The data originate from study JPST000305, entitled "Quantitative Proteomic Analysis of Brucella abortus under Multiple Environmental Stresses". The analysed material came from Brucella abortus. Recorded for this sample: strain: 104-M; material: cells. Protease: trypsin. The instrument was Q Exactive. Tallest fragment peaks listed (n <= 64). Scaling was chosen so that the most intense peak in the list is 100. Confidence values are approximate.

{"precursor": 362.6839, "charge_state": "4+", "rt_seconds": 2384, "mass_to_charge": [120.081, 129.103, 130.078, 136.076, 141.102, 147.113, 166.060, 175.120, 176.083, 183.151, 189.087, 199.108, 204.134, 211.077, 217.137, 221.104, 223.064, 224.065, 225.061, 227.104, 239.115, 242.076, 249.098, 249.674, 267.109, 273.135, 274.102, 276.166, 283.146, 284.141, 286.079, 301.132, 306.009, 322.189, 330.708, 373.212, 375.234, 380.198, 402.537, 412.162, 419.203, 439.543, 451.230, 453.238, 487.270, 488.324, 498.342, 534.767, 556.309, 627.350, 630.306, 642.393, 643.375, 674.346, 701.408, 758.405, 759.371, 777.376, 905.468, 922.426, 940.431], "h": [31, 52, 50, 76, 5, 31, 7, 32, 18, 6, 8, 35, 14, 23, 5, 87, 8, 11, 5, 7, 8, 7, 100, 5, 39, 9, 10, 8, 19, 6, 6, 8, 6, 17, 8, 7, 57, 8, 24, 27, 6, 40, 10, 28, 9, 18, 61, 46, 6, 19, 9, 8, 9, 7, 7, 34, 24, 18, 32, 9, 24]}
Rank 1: IEHYFDRPWGK, firm, 99%
Monoisotopic mass: 1446.7044 Da; Share of listed intensity explained: 32%; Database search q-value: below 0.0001; From protein: Hypothetical CobW (BruAb1_1308, Q57CJ1); Protein positions: 310-320; Measured neutral mass: 1446.706 Da; Residues the ladder does not order: I1-E2, P8-W9
Peaks accounted for:
120.081,imm(F)
129.103,y1-H2O
136.076,imm(Y)
147.113,y1
204.134,y2
322.189,y5^2
380.198,b3
402.537,y9^3
419.203,int FDR
453.238,y7^2
487.270,y4
534.767,y8^2
643.375,y5
758.405,y6
905.468,y7